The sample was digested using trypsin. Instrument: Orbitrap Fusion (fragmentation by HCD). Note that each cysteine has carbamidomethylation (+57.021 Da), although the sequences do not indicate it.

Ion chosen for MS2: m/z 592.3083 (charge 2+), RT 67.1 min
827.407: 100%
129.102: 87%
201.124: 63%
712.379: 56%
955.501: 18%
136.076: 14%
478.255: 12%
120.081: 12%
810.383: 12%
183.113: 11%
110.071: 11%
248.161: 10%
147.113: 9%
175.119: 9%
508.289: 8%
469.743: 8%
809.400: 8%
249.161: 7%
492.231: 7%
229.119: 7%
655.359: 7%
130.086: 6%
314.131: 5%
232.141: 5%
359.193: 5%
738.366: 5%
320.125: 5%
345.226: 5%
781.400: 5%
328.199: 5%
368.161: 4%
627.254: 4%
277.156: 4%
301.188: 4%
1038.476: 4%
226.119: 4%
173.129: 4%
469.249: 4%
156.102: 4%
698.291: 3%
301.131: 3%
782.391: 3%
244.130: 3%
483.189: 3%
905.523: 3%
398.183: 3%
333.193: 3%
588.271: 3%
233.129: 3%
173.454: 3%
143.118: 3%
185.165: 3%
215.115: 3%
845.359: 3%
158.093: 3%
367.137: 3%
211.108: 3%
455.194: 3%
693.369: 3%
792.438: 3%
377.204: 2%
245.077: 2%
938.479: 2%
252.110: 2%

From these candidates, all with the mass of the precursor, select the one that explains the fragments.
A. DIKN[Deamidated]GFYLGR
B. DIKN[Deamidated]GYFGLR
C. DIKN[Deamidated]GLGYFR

Answer: A
For the b and y ions, the match counts are 10 for A, 8 for B and 7 for C.

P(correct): 0.99
Assigned peaks:
* 120.081 = imm(F)
* 136.076 = imm(Y)
* 158.093 = y1-NH3
* 175.119 = y1
* 201.124 = a2
* 211.108 = b2-H2O
* 215.115 = y2-NH3
* 229.119 = b2
* 232.141 = y2
* 244.130 = int KN[Deamidated]
* 249.161 = int YL-CO
* 277.156 = int YL
* 320.125 = int N[Deamidated]GF
* 328.199 = y3-NH3
* 345.226 = y3
* 368.161 = int GFY
* 469.743 = y8-NH3(2+)
* 478.255 = y8(2+)
* 483.189 = int N[Deamidated]GFY
* 508.289 = y4
* 655.359 = y5
* 712.379 = y6
* 810.383 = y7-NH3
* 827.407 = y7
* 938.479 = y8-NH3
* 955.501 = y8